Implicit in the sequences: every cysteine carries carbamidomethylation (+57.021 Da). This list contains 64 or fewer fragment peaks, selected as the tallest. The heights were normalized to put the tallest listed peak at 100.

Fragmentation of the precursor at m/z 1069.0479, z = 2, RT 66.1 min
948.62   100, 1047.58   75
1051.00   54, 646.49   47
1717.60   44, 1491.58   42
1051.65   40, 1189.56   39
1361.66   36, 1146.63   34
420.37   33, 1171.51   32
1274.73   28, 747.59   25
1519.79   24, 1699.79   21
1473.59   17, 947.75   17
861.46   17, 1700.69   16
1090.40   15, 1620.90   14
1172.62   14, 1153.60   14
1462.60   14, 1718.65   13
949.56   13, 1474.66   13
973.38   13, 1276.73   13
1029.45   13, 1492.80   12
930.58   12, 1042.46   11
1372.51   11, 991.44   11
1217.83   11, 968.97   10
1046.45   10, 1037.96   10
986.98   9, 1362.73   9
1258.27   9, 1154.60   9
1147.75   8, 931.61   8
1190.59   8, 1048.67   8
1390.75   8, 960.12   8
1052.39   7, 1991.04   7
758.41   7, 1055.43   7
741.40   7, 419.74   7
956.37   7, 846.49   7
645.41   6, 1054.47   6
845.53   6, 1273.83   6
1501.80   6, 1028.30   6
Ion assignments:
ion	m/z
y4	420.37
y6 +PE	646.49
y7 +T	747.59
y8 +N	861.46
y9 +S	948.62
y10 +V	1047.58
y11 +V	1146.63
y12 +A	1217.83
y13 +G	1274.73
y14 +S	1361.66
y15 +T	1462.60
y16 +G	1519.79
y17 +T	1620.90
y20^2 +MNA	968.97
b11	991.44
b12 +V	1090.40
b13 +V	1189.56
b14 +S	1276.73
b15 +N	1390.75
b16 +T	1491.58
b18 +PE	1717.60
y9-H2O	930.58
y10-H2O	1029.45
y16-H2O	1501.80
y20-H2O^2	960.12
b8-H2O	758.41
b9-H2O	845.53
b11-H2O	973.38
b13-H2O	1171.51
b15-H2O	1372.51
b16-H2O	1473.59
b18-H2O	1699.79
y9-H2O 13C	931.61
y9 13C	949.56
y10 13C	1048.67
y11 13C	1147.75
b13 13C	1190.59
y14 13C	1362.73
b18-H2O 13C	1700.69
b18 13C	1718.65
Best candidate: SIMNATGTSGAVVSNTPEPGLK[+6.0201]
Confidence: 0.99
Modifications: a heavy SILAC label on K22; Precursor mass error: -0.7 ppm; Share of listed intensity explained: 75%; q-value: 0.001; From protein: Phosphopantothenoylcysteine decarboxylase subunit SIS2 (SIS2, P36024); Position in protein: 69-90; Observed mass: 2136.081 Da; Residues the ladder does not order: S1-I2, M3-A5, P17-E18, P19-K22

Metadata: The origin of the sample is Saccharomyces cerevisiae. Digestion enzyme: trypsin. Source instrument: LTQ Orbitrap. Fragment tolerance: 0.5 m/z.